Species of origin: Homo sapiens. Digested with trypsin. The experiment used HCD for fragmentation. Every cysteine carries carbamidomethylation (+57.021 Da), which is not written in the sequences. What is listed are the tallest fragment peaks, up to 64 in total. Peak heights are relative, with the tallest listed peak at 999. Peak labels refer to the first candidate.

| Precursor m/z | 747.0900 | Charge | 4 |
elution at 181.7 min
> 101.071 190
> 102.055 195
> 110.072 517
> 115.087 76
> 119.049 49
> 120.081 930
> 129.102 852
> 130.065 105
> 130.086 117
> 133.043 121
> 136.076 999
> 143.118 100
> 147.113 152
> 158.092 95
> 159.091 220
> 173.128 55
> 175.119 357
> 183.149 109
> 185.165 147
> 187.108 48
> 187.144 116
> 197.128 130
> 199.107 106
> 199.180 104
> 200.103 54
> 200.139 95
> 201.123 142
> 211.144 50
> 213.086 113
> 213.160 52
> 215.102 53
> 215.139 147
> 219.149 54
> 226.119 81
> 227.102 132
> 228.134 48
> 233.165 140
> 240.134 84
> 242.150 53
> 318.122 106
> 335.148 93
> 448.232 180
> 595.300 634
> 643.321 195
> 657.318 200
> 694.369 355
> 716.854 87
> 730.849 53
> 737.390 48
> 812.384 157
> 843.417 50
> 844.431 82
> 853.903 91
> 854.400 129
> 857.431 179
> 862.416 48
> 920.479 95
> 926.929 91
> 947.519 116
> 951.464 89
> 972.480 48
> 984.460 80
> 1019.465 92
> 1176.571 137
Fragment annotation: [(175.119, "y1 +R"), (335.148, "y2 +C"), (448.232, "y3 +L"), (595.300, "y4 +F"), (694.369, "y5 +V"), (857.431, "y6 +Y"), (972.480, "b8"), (1176.571, "b10 +FG"), (657.318, "b11++ +H"), (730.849, "b12++ +F"), (812.384, "b13++ +Y"), (926.929, "b15++ +TQ"), (984.460, "b16++ +D"), (158.092, "y1-NH3"), (318.122, "y2-NH3"), (853.903, "b14-H2O++"), (854.400, "b14-NH3++"), (183.149, "int LP-CO"), (199.107, "int PE-CO"), (211.144, "int LP"), (227.102, "int PE"), (101.071, "immonium Q"), (102.055, "immonium E"), (110.072, "immonium H"), (120.081, "immonium F"), (133.043, "immonium C(cam)"), (136.076, "immonium Y")]
Possible sequences:
1) FARLPEEEFGHFYTQDCYVFLCR at M+1 (prob. 60%)
2) FARLPEEEFGHFYTQ(deam)DCYVFLCR (prob. 30%)
The 1 Da shift has two readings: isotope or deamidation.
Source protein: Protein flightless-1 homolog (FLII, Q13045)
Protein positions: 917-939
Taxon: Homo sapiens
Neutral mass: 2984.331 Da (M+1 peak)